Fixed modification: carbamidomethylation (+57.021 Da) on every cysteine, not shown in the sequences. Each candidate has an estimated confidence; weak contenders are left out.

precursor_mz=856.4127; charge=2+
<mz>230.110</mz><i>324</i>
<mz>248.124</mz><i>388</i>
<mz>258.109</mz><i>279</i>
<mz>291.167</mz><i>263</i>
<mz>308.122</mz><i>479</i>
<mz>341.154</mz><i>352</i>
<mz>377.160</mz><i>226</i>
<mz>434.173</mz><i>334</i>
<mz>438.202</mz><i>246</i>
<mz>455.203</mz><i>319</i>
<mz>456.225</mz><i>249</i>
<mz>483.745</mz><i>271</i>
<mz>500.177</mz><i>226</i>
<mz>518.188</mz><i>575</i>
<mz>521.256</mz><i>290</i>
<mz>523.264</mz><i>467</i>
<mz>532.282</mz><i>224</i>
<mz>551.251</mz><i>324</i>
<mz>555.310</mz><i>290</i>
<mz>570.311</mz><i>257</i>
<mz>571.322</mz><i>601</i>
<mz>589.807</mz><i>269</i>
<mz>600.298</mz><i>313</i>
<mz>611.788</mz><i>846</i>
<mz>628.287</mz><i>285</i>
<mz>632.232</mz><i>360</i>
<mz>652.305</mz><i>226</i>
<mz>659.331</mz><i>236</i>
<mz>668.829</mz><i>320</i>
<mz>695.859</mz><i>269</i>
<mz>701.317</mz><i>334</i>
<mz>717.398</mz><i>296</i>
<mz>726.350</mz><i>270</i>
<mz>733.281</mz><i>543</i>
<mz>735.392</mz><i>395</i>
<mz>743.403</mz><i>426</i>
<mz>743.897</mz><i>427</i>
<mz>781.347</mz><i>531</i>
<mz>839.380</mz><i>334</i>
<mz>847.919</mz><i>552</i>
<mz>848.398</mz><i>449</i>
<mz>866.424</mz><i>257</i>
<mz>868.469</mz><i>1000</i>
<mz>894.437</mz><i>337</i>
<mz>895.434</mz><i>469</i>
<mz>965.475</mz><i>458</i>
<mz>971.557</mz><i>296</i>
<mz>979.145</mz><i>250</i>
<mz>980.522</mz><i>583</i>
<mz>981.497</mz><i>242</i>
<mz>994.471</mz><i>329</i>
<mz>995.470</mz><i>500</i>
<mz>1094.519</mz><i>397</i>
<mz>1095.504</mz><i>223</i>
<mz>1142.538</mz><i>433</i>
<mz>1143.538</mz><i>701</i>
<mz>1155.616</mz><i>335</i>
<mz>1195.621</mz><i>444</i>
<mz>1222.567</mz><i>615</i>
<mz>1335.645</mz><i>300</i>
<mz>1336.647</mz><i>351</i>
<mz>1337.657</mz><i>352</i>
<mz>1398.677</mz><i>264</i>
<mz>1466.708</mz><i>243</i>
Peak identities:
248.12: y2 +QT
377.16: y3 +E
523.26: b5
652.31: b6 +E
781.35: b7 +E
894.44: b8 +L
965.48: b9 +A
1094.52: b10 +E
1222.57: b11 +Q
611.79: b11^2+
1335.65: b12 +L
230.11: y2-H2O
600.30: y5-H2O
659.33: b12-H2O^2+
1336.65: b12 13C
1337.66: b12 13C2
Call: HSQAVEELAEQLEQT
ID confidence: confident, 99%
Other contenders: none in contention
Formula: C71H114N20O29
Precursor mass error: +2.8 ppm
Precursor neutral mass: 1710.811 Da
Termini: one end was not made by the enzyme
Order not fixed by the main ion series: H1-V5, Q14-T15

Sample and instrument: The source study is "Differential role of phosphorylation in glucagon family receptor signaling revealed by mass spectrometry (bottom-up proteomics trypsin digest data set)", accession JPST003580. Source species: Homo sapiens. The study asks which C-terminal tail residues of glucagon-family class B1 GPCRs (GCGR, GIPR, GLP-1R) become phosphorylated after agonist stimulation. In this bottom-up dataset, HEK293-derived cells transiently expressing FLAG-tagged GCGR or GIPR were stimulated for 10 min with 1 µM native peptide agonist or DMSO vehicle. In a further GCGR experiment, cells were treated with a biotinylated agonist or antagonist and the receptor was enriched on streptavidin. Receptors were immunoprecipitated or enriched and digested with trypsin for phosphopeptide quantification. The sample: strain: FreeStyle 293-F; material: cells; treatment: vehicle (DMSO); time: 10 min. Digestion protease: trypsin.